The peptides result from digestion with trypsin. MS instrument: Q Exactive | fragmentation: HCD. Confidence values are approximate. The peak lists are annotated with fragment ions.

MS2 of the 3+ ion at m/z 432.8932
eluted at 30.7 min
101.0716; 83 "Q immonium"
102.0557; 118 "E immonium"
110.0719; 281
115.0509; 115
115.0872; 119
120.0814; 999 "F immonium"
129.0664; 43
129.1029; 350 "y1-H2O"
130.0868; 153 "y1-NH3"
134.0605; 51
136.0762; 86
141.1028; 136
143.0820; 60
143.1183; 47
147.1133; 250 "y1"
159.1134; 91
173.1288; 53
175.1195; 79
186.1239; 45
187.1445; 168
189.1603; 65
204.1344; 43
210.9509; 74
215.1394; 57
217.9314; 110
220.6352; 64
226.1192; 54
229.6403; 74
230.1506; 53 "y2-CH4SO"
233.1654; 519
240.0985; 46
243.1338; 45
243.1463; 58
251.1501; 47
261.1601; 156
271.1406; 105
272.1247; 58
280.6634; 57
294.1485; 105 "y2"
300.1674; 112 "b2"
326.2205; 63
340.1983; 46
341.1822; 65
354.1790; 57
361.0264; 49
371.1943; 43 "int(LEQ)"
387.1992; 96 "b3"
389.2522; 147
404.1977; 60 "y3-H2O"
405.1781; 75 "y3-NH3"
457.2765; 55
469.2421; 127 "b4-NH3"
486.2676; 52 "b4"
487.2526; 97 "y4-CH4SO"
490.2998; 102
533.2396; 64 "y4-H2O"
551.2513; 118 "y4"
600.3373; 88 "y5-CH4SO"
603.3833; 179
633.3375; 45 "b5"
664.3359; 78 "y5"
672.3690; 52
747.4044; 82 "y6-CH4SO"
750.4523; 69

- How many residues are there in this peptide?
  Residue count: 10.

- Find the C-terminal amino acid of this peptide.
  Lysine [K].

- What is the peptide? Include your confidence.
    GK(+114.04)SVFLEQM(+15.99)K [99%]

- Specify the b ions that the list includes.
  b2, b3, b4 and b5.

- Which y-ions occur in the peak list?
  y1, y2, y4 and y5.